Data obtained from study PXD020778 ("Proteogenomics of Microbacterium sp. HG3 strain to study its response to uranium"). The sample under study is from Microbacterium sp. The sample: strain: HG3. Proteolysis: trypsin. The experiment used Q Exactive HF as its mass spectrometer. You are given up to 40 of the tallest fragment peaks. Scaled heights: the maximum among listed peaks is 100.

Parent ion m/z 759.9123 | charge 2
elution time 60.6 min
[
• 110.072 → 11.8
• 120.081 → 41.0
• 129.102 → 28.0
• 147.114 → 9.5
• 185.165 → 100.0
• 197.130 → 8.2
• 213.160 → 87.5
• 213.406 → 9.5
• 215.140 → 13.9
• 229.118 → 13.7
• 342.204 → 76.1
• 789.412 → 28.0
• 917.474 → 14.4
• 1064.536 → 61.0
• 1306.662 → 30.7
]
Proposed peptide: LVEIFQTNEAVQK - 99%
Calculated monoisotopic mass: 1517.8090 Da
Precursor error: +0.7 ppm
Matched intensity: 92%
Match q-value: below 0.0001
Residues whose order the peaks leave open: L1-V2, T7-Q12
What each peak is:
147.114,y1 +K
789.412,y7
917.474,y8 +Q
1064.536,y9 +F
1306.662,y11 +EI
213.160,b2 +LV
342.204,b3 +E
129.102,y1-H2O
185.165,a2
229.118,internal VE
120.081,immonium F